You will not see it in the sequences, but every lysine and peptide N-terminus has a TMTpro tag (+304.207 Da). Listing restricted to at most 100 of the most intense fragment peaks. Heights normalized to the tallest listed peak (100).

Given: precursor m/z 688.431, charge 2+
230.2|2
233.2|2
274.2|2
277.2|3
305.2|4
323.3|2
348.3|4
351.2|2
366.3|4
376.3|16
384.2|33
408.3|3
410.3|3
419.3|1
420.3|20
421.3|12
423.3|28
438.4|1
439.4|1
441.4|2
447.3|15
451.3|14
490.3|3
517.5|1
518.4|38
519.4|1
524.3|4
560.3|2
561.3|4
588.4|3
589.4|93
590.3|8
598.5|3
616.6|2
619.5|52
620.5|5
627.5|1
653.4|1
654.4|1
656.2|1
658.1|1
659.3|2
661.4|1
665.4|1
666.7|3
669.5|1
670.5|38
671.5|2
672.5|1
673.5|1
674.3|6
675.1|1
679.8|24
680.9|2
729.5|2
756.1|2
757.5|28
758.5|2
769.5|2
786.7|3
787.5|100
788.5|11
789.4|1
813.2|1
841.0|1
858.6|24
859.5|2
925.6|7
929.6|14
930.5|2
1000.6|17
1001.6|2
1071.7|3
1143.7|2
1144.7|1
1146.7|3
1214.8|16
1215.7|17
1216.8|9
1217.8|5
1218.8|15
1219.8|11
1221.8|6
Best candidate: AAAAPAPAK (0.99)
Chemical formula: C50[13C]14H108N12[15N]4O16; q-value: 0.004; Protein: Large ribosomal subunit protein eL22 (RpL22, P50887); Location: 105-113; Protein's organism: Drosophila melanogaster; Precursor neutral mass: 1374.847 Da; Stretches of unproven order: P5-A6, P7-A8
Explained peaks:
* 348.3 = a1
* 376.3 = b1
* 447.3 = b2
* 451.3 = y1
* 490.3 = a3
* 518.4 = b3
* 519.4 = b3 13C
* 561.3 = a4
* 589.4 = b4
* 590.3 = b4 13C
* 619.5 = y3
* 620.5 = y3 13C
* 679.8 = precursor-H2O²⁺
* 729.5 = a6
* 757.5 = b6
* 758.5 = b6 13C
* 787.5 = y5
* 788.5 = y5 13C
* 858.6 = y6
* 859.5 = y6 13C
* 925.6 = b8
* 929.6 = y7
* 930.5 = y7 13C
* 1000.6 = y8
* 1001.6 = y8 13C

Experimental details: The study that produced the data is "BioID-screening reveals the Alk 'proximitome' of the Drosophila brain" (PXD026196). This sample is of Drosophila melanogaster origin. Sample details: material: larval brain; extract: streptavidin pull-down of biotinylated proteins. Proteolysis was carried out with trypsin. The spectra come from Orbitrap Fusion Lumos, and fragmentation was by CID. Fragments were measured at unit resolution, so match them within 0.5 m/z.